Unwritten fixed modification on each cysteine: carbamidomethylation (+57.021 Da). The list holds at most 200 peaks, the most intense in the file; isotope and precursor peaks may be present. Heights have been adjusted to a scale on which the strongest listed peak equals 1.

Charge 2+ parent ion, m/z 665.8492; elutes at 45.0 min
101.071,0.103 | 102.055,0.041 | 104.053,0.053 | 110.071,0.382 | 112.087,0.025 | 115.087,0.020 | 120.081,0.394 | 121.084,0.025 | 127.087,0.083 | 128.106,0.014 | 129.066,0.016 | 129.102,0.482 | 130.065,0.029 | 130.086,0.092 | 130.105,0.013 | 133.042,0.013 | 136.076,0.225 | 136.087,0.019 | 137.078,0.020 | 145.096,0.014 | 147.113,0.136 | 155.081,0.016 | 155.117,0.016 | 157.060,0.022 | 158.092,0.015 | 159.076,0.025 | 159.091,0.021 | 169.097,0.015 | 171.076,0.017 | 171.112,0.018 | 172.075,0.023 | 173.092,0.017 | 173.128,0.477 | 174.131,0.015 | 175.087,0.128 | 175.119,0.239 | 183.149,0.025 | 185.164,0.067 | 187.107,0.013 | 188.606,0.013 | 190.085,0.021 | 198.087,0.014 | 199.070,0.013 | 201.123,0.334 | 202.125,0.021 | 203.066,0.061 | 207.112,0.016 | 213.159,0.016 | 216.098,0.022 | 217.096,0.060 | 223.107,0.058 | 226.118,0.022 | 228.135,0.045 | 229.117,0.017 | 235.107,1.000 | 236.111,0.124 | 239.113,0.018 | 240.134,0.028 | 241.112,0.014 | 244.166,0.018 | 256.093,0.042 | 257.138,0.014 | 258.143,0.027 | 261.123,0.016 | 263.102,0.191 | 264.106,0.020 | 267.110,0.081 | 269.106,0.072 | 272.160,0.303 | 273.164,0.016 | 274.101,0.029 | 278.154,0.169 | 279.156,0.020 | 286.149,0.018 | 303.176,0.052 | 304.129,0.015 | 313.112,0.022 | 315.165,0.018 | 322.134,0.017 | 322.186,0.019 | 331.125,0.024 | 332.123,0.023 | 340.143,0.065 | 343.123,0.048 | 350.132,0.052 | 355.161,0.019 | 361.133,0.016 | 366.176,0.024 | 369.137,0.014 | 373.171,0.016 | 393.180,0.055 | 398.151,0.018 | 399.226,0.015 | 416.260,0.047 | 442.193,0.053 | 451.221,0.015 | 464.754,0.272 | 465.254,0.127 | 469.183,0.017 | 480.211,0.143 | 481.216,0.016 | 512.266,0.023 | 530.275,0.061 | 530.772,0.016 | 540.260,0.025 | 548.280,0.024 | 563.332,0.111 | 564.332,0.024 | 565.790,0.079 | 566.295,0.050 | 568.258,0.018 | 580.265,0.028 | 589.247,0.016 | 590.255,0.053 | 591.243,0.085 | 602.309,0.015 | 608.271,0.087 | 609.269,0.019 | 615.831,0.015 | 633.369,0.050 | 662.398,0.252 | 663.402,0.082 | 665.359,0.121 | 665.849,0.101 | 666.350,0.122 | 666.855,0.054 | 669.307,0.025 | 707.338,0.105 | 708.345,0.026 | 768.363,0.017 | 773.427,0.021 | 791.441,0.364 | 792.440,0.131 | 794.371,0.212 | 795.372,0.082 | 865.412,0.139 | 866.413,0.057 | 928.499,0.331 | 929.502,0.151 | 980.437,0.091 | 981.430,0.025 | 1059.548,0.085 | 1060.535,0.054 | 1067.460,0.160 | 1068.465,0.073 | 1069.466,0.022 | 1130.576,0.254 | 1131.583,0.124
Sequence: TVAMHEVFLQR
ID confidence: secure, 99%
Modifications: none; Theoretical neutral mass: 1329.6863 Da; Mass error: -1.9 ppm; Explained intensity: 50%; Protein: PX domain-containing protein (DPMN_098890, A0A9D4R636); Protein positions: 111-121; Observed mass: 1329.684 Da; Residues the ladder does not order: T1-V2
Ion assignments: y1 = 175.119; y2 = 303.176; y3 = 416.260; y4 = 563.332; y5 = 662.398; y6 = 791.441; y7 = 928.499; y7^2 = 464.754; y8 = 1059.548; y8^2 = 530.275; y9 = 1130.576; y9^2 = 565.790; b2 = 201.123; b3 = 272.160; b5 = 540.260; b6 = 669.307; b7 = 768.363; y1-17 = 158.092; y2-17 = 286.149; y6-18 = 773.427; a2 = 173.128; a3 = 244.166; a5 = 512.266; parent^2 = 665.849; int VA = 171.112; int EV = 229.117; int HE-28 = 239.113; int MH-28 = 241.112; int HE = 267.110; int MH = 269.106; int AMH = 340.143; int HEV = 366.176; int MHE = 398.151; int AMHE = 469.183; imm(Q) = 101.071; imm(E) = 102.055; imm(M) = 104.053; imm(H) = 110.071; imm(R-17) = 112.087; imm(F) = 120.081; imm(F) M+1 = 121.084; a2 M+1 = 174.131; b2 M+1 = 202.125; b3 M+1 = 273.164; y7^2 M+1 = 465.254; y8^2 M+1 = 530.772; y4 M+1 = 564.332; y9^2 M+1 = 566.295; y5 M+1 = 663.402; parent^2 M+1 = 666.350; parent^2 M+2 = 666.855; y6 M+1 = 792.440; y7 M+1 = 929.502; y9 M+1 = 1131.583

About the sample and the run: The analysed material came from Dreissena polymorpha. The protease here was trypsin. The instrument in this experiment was Q Exactive.